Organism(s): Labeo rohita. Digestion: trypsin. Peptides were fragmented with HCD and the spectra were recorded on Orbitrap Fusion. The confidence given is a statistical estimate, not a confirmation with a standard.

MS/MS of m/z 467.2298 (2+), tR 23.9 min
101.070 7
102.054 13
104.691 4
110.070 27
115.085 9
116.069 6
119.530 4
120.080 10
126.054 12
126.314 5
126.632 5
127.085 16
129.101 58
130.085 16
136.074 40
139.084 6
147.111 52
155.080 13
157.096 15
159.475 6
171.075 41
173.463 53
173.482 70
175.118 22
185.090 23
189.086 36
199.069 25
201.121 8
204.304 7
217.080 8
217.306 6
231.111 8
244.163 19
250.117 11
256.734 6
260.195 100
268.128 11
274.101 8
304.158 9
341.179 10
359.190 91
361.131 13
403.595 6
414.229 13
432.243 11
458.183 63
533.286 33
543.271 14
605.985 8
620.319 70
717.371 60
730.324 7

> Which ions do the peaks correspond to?
| m/z | ion |
|---|---|
| 147.111 | y1+ |
| 260.195 | y2+ |
| 432.243 | y4+ |
| 533.286 | y5+ |
| 620.319 | y6+ |
| 717.371 | y7+ |
| 359.190 | y7++ |
| 217.080 | b2+ |
| 129.101 | y1-H2O+ |
| 130.085 | y1-NH3+ |
| 414.229 | y4-H2O+ |
| 199.069 | b2-H2O+ |
| 102.054 | a1+ |
| 189.086 | a2+ |
| 157.096 | int(SP-CO) |
| 185.090 | int(SP) |
| 274.101 | int(TGD) |
| 361.131 | int(STGD) |
| 458.183 | int(PSTGD) |

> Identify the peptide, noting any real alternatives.
- ESPSTGDIK: almost certain, 99%

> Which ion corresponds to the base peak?
m/z: 260.195 | Ion: y2+ | Description: the last 2 residues (IK), charge 1+

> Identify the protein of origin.
Large ribosomal subunit protein P2 (ROHU_009309, A0A498N7B5), residues 39 to 47.

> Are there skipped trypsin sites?
None were missed.